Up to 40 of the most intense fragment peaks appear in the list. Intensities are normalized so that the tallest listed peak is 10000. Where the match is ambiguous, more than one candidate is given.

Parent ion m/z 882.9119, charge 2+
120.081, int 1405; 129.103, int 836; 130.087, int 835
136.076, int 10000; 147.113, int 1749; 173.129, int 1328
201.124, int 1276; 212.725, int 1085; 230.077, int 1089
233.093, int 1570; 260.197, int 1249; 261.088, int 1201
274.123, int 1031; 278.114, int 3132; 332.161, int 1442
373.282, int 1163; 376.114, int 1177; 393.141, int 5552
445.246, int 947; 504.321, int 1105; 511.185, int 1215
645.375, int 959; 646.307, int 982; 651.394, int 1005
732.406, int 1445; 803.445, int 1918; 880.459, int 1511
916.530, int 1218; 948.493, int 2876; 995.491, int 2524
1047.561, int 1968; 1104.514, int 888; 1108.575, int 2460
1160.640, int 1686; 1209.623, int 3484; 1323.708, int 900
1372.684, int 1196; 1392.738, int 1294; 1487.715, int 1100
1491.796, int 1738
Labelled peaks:
120.081 Imm-F
129.103 y1-H2O
130.087 y1-NH3
136.076 Imm-Y
147.113 y1
230.077 int ND
260.197 y2
261.088 b2-NH3
278.114 b2
373.282 y3
376.114 b3-NH3
393.141 b3
504.321 y4
651.394 y5
880.459 y7
995.491 y8
1108.575 y9
1209.623 y10
1372.684 y11
1487.715 y12
Likeliest peptide: YNDYTLDNDFMLIK 99%
Modifications: none | Molecular formula: C80H117N17O26S | Mass error: +0.9 ppm | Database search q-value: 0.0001 | Order taken from the database: Y1-N2, N8-D9

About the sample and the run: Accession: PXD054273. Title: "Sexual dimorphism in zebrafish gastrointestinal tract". The analysed material came from Danio rerio. Label-free proteomics of the zebrafish gastrointestinal tract to identify proteins underlying sexual dimorphism in digestion, absorption and drug metabolism. Protease for the digest: trypsin. The spectra come from Q Exactive HF, and fragmentation was by HCD.